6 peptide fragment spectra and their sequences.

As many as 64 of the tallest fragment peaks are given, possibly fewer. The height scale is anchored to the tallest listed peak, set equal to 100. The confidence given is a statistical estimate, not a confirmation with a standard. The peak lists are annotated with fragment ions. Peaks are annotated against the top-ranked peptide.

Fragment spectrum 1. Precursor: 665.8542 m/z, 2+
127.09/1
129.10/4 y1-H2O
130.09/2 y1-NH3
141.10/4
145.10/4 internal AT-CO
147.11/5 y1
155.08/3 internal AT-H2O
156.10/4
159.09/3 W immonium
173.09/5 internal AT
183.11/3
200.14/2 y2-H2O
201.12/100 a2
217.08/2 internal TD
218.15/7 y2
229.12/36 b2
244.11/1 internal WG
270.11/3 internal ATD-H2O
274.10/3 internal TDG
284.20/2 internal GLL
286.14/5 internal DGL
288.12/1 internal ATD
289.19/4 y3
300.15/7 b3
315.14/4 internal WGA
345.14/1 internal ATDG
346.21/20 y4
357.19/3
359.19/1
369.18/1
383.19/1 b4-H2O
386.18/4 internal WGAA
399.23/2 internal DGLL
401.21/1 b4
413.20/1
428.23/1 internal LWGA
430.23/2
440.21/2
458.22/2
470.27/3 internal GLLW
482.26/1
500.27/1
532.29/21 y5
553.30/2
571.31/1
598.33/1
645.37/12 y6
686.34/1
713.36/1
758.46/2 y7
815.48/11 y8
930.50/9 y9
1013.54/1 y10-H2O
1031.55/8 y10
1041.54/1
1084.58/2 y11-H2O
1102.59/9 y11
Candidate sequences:
#1 DIATDGLLWGAAK (prob. 0.99)
Theoretical neutral mass: 1329.6929 Da
Precursor mass error: +0.7 ppm
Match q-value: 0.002
Order not fixed by the main ion series: D1-I2

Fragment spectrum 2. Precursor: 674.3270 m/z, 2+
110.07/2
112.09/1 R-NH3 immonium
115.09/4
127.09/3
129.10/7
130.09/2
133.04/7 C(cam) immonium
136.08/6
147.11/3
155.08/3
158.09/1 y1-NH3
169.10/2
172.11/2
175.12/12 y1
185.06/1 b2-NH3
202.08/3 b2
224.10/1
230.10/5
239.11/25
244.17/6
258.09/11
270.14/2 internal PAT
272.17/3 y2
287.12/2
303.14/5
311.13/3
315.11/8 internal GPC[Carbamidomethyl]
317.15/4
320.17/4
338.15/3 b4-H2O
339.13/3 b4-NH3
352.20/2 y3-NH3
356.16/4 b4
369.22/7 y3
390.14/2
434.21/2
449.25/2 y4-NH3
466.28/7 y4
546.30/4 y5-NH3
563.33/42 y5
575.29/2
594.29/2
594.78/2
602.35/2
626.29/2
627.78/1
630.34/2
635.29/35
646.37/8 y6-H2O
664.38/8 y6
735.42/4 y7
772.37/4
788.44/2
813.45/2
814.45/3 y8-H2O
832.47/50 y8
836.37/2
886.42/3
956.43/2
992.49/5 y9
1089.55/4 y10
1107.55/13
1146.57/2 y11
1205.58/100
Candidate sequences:
#1 SNGPC[Carbamidomethyl]PATPPPPR (prob. 0.99)
Theoretical neutral mass: 1346.6401 Da
Precursor mass error: -0.5 ppm
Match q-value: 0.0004
Order not fixed by the main ion series: S1-N2

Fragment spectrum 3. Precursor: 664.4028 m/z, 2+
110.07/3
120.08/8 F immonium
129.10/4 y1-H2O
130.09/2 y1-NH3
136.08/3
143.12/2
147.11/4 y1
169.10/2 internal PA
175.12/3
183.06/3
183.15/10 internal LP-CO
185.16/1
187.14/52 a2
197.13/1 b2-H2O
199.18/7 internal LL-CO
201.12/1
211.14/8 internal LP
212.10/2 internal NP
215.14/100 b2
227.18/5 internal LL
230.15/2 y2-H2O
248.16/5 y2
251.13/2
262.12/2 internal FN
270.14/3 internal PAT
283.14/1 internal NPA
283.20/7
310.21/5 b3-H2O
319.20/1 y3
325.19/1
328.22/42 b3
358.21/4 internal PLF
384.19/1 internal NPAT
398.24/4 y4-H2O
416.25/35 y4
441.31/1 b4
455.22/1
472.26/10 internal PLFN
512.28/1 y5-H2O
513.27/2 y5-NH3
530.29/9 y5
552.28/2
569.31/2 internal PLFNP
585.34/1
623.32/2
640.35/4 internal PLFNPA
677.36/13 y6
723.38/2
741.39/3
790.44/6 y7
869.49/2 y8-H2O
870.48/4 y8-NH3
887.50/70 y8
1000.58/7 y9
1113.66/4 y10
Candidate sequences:
#1 TLLLPLFNPATK (prob. 0.99)
Theoretical neutral mass: 1326.7911 Da
Precursor mass error: -0.1 ppm
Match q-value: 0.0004
Order not fixed by the main ion series: T1-L2

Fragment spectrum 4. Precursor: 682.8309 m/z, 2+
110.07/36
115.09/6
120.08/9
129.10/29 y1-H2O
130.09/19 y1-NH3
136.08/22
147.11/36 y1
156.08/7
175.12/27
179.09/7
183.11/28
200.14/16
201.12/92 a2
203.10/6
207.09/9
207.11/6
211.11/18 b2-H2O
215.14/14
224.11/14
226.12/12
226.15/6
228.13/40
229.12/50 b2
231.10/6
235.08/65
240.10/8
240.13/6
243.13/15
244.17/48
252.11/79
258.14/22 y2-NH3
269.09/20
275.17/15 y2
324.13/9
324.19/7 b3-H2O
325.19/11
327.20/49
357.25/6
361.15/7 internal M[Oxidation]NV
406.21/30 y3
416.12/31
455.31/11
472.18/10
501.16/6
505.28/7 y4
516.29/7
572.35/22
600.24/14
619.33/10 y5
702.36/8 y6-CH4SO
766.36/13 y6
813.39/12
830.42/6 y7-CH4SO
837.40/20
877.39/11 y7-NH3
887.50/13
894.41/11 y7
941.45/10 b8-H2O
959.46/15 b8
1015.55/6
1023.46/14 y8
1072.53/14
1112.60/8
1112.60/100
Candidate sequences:
#1 EVIEQM[Oxidation]NVMQK (prob. 0.99)
Theoretical neutral mass: 1363.6476 Da
Precursor mass error: -0.2 ppm
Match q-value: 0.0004
Order not fixed by the main ion series: E1-V2

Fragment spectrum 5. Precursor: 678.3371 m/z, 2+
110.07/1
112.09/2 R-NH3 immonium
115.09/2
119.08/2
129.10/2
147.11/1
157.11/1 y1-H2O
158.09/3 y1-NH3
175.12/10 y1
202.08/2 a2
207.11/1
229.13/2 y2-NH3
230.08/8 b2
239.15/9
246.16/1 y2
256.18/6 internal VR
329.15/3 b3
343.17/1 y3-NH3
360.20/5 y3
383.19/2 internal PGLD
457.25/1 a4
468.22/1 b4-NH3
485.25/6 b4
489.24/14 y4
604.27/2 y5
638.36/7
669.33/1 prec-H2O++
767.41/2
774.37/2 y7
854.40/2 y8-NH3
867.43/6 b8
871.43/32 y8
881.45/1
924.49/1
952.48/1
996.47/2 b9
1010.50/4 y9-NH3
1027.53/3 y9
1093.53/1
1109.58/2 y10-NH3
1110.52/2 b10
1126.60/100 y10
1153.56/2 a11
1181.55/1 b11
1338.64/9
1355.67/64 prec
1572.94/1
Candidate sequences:
#1 NDVRPGLDENAR (prob. 0.99)
Theoretical neutral mass: 1354.6589 Da
Precursor mass error: +0.5 ppm
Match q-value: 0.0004
Order not fixed by the main ion series: N1-D2, G6-L7

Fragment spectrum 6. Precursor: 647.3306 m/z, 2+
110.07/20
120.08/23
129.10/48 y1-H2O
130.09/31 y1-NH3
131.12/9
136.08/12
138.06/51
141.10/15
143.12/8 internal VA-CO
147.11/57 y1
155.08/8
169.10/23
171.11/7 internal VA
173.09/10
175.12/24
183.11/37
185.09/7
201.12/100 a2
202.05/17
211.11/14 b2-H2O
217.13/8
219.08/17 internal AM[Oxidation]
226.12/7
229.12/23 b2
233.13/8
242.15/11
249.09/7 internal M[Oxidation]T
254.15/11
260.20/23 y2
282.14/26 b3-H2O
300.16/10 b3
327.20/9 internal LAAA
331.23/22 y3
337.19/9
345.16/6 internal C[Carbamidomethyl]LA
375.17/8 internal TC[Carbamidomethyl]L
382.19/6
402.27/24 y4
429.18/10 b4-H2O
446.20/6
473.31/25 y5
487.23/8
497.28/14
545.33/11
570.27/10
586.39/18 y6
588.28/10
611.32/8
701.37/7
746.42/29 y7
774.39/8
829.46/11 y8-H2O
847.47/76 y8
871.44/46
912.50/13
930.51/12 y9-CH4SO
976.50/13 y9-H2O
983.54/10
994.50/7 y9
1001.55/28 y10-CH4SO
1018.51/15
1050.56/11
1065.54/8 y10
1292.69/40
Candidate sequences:
#1 EVAM[Oxidation]TC[Carbamidomethyl]LAAAIK (prob. 0.99)
Theoretical neutral mass: 1292.6468 Da
Precursor mass error: -0.2 ppm
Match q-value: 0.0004
Order not fixed by the main ion series: E1-V2

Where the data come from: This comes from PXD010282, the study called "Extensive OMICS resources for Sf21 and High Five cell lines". The study covers Spodoptera frugiperda and Trichoplusia ni. Proteolysis: trypsin. Where isotope peaks gave a fragment's charge, it was converted to its singly charged m/z.